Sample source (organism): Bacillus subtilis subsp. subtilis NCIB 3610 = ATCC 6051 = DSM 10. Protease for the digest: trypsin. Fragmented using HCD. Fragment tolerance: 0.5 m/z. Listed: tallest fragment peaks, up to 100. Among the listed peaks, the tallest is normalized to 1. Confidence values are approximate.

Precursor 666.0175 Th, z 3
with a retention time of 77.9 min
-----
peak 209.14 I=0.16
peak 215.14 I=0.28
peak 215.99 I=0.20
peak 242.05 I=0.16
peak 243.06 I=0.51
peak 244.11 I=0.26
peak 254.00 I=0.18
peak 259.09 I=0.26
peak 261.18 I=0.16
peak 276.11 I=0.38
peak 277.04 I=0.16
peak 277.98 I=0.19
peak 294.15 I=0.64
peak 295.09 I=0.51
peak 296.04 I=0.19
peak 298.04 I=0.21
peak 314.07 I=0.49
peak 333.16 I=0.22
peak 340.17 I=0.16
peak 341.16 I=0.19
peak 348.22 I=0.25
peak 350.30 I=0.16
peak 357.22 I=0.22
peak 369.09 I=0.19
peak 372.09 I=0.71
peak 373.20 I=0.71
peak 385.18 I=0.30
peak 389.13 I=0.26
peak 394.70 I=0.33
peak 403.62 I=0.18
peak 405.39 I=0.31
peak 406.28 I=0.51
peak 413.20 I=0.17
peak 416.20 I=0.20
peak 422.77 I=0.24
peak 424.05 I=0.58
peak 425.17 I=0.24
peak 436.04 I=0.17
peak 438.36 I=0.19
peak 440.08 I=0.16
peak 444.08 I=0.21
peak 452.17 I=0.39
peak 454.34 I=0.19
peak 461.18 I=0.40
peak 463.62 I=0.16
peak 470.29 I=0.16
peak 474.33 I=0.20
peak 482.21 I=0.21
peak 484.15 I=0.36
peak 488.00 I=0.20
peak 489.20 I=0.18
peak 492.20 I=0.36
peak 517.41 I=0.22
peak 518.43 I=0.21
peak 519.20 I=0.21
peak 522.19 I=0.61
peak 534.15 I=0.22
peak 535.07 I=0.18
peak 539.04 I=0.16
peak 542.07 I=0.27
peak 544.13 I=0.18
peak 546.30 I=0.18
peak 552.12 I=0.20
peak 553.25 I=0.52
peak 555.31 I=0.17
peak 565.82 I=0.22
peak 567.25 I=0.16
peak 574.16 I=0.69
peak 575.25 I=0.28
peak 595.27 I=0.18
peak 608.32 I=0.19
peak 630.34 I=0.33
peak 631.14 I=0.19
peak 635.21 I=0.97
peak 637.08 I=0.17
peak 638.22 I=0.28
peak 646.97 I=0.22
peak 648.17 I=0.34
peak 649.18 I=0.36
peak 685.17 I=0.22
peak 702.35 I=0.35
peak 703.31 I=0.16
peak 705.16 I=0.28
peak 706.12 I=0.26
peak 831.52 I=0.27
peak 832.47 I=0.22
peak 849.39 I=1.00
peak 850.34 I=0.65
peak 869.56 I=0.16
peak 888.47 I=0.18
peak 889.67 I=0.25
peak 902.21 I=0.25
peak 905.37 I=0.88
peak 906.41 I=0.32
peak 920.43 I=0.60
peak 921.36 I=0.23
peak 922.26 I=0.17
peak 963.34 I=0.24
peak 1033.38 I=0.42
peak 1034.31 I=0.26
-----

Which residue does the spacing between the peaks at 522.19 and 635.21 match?
The peaks are 113.02 apart, matching leucine or isoleucine (L/I) with residue mass 113.08.

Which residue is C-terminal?
Arginine, R.

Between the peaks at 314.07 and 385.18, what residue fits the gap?
The distance between the peaks is 71.11, which fits the residue mass of alanine (A), 71.04.

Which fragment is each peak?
[(522.19, "y4"), (635.21, "y5 +I"), (905.37, "y8 +GNV"), (314.07, "b3 +NAQ"), (385.18, "b4 +A"), (484.15, "b5 +V"), (546.30, "b10²⁺"), (906.41, "y8 13C")]

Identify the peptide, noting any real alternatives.
NAQAVAEM(ox)FIGNVISFLR
Probability: 98%
Lower-ranked matches: none